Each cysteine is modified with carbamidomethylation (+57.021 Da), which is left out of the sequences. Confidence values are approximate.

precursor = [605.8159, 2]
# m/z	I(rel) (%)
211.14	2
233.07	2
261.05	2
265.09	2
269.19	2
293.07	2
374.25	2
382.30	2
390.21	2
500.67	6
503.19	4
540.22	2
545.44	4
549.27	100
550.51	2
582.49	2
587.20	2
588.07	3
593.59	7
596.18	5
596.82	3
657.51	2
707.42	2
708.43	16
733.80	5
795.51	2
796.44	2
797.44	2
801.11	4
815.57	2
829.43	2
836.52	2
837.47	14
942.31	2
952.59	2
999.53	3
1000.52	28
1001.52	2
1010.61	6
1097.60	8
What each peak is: 549.27 [y9 2+], 1000.52 [y8], 708.43 [y6], 837.47 [y7], 1097.60 [y9], 545.44 [y5], 503.19 [b4], 596.82 [precursor-H2O 2+], 999.53 [b8], 382.30 [y4], 269.19 [y3], 829.43 [b6], 374.25 [b3], 211.14 [b2], 1001.52 [y8 M+1]
Sequences that fit:
- LPYEYYIGGK[+8.0142] 99%
Modifications: a heavy SILAC label on K10
Formula: C53[13C]6H83N9[15N]2O16
Theoretical neutral mass: 1209.6161 Da
Mass error: +0.9 ppm
Matched intensity: 73%
Bonds covered: 8 of 9
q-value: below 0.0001
Observed mass: 1209.617 Da

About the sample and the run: Derived from Staphylococcus aureus subsp. aureus str. Newman. Cleaved with trypsin. Note that fragmentation was by CID. Low-resolution MS/MS; allow 0.5 m/z on fragment masses.